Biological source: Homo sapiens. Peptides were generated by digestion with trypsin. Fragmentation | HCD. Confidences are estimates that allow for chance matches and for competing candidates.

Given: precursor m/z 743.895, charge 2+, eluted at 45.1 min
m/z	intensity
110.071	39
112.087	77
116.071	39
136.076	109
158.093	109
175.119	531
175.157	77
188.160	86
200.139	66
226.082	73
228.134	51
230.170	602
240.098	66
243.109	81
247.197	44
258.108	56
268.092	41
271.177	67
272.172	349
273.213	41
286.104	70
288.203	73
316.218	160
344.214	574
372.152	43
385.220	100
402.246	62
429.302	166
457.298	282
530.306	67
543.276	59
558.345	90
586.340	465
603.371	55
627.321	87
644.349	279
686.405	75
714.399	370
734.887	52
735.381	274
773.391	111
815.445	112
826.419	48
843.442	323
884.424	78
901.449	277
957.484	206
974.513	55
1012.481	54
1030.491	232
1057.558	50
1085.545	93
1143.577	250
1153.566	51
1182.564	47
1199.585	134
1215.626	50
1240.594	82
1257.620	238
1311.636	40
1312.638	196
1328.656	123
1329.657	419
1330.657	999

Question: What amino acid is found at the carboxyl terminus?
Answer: R (arginine).

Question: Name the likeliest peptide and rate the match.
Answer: [+229.1629]-NLEQENQNLR [99%]

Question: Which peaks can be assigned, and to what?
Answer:
- 175.119: y(1)+ +R
- 288.203: y(2)+ +L
- 402.246: y(3)+ +N
- 530.306: y(4)+ +Q
- 644.349: y(5)+ +N
- 773.391: y(6)+ +E
- 901.449: y(7)+ +Q
- 1030.491: y(8)+ +E
- 1143.577: y(9)+ +L
- 344.214: b(1)+ +[+229.1629]-N
- 457.298: b(2)+ +L
- 586.340: b(3)+ +E
- 714.399: b(4)+ +Q
- 843.442: b(5)+ +E
- 957.484: b(6)+ +N
- 1085.545: b(7)+ +Q
- 1199.585: b(8)+ +N
- 158.093: y(1)-NH3+
- 271.177: y(2)-NH3+
- 385.220: y(3)-NH3+
- 627.321: y(5)-NH3+
- 884.424: y(7)-NH3+
- 1012.481: y(8)-H2O+
- 826.419: b(5)-NH3+
- 1182.564: b(8)-NH3+
- 316.218: a(1)+
- 429.302: a(2)+
- 558.345: a(3)+
- 686.405: a(4)+
- 815.445: a(5)+
- 734.887: precursor-H2O++
- 735.381: precursor-NH3++
- 200.139: int NL-CO
- 228.134: int NL
- 240.098: int EQ-H2O
- 243.109: int NQ
- 258.108: int EQ
- 372.152: int QEN
- 112.087: imm R-NH3
- 230.170: intact tag

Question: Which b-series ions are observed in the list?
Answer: b1, b2, b3, b4, b5, b6, b7 and b8.

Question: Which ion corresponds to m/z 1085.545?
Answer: The ion b(7)+ gives the peak at m/z 1085.545; it corresponds to the first 7 residues (NLEQENQ), charge 1+.